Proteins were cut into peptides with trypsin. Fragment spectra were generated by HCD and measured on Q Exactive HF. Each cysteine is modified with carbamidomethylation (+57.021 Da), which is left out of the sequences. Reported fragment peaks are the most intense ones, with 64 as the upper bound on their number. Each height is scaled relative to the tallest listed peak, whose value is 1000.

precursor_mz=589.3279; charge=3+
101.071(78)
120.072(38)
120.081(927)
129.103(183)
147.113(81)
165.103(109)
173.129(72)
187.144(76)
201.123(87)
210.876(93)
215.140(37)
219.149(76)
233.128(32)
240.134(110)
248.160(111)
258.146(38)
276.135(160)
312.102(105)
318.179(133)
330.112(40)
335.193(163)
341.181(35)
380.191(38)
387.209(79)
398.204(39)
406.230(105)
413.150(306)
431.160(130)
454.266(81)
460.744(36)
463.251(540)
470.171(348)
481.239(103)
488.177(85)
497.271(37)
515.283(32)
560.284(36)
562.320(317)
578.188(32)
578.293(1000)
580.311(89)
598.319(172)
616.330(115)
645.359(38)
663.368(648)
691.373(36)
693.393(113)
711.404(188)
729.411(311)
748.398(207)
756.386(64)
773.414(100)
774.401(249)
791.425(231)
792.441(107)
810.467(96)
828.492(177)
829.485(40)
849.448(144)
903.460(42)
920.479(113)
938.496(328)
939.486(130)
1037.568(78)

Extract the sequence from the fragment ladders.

Taking the precursor at m/z 589.3279 with its charge of 3+, we get a neutral mass of 1764.962 Da.

y ions read from the C-terminal end; the starting point is water plus a proton (19.018):
y1 147.113: +128.095 = K
y2 248.160: +101.047 = T
y3 335.193: +87.033 = S
y4 406.230: +71.037 = A
y5 463.251: +57.021 = G
y6 562.320: +99.069 = V
y7 663.368: +101.048 = T
y8 791.425: +128.057 = Q
y9 938.496: +147.071 = F
y10 1037.568: +99.072 = V
Last y -> MH+ (whole peptide): 728.40 = residues not identified by this step

b-ion series, N-terminus onward, starting at 1.007 (a proton):
b2 258.146: +257.139 = a gap that could be E + K, or R + T
b ion 515.283: +257.137 = a gap that could be E + K, or R + T
b ion 616.330: +101.047 = T
b ion 729.411: +113.081 = L/I

Partial sequence: [257.139 Da][257.137 Da]TLVFQTVGASTK. Each L may be isoleucine.

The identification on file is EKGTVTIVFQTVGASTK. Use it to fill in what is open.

257.139: EK, 257.138 by calculation
257.137: GTV, 257.138 by calculation
Total: 1764.962 Da calculated, 1764.962 Da from the precursor.

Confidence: 0.99
Peak assignments: {"101.07": "imm Q", "120.08": "imm F", "129.10": "y1-H2O", "147.11": "y1", "173.13": "internal TV-CO", "187.14": "internal TI-CO", "201.12": "internal TV", "215.14": "internal TI", "240.13": "b2-H2O", "248.16": "y2", "258.15": "b2", "276.14": "internal FQ", "335.19": "y3", "387.21": "y8-H2O++", "398.20": "b4-H2O", "406.23": "y4", "460.74": "y9-H2O++", "463.25": "y5", "497.27": "b5-H2O", "515.28": "b5", "562.32": "y6", "598.32": "b6-H2O", "616.33": "b6", "645.36": "y7-H2O", "663.37": "y7", "711.40": "b7-H2O", "729.41": "b7", "773.41": "y8-H2O", "774.40": "y8-NH3", "791.43": "y8", "810.47": "b8-H2O", "920.48": "y9-H2O", "938.50": "y9", "1037.57": "y10"}